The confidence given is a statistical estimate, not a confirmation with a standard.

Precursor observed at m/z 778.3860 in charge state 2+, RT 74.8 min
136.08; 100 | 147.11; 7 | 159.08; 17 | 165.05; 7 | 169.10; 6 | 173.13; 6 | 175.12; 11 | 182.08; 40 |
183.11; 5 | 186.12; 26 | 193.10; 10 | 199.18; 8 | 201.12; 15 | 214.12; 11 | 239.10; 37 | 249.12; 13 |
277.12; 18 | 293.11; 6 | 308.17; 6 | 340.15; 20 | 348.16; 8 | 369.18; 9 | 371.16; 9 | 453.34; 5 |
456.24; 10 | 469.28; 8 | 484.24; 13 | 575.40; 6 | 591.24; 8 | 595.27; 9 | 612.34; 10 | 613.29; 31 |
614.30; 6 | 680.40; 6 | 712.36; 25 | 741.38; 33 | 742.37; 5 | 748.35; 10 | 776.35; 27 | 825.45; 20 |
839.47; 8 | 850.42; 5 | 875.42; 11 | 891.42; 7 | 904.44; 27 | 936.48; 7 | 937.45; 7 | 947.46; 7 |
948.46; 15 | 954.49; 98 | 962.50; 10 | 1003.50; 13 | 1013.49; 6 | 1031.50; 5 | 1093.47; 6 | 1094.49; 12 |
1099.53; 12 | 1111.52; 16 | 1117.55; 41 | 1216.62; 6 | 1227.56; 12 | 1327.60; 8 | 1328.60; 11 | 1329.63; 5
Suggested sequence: NVKPSEGLEYVTGY
How sure: confident
Monoisotopic mass: 1554.7566 Da | Backbone bonds with an ion: 8 of 13 | Precursor neutral mass: 1554.757 Da | Peptide ends: one end was not made by the enzyme | Order taken from the database: N1-V2, K3-G7
Marked peaks: y1+ (182.08), y2+ (239.10), y3+ (340.15), b2+ (214.12), b7+ (712.36), b8+ (825.45), b9+ (954.49), b10+ (1117.55), b11+ (1216.62), b9-H2O+ (936.48), b10-H2O+ (1099.53), a2+ (186.12), internal-TG (159.08), internal-VT-CO (173.13), internal-VT-H2O (183.11), internal-VT (201.12), internal-EY (293.11), internal-PSEG (371.16), internal-PSEGL (484.24), internal-PSEGLE (613.29), imm(Y) (136.08)

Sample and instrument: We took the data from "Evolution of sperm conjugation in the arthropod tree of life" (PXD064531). The sample: organism: Cuerna striata; material: spermatostyles (pooled from several males); extract: SDS-PAGE gel slice, in-gel tryptic digest; fraction: gel slice 4. The enzyme used for digestion was trypsin. The mass spectrometer used for acquisition was Orbitrap Fusion Lumos.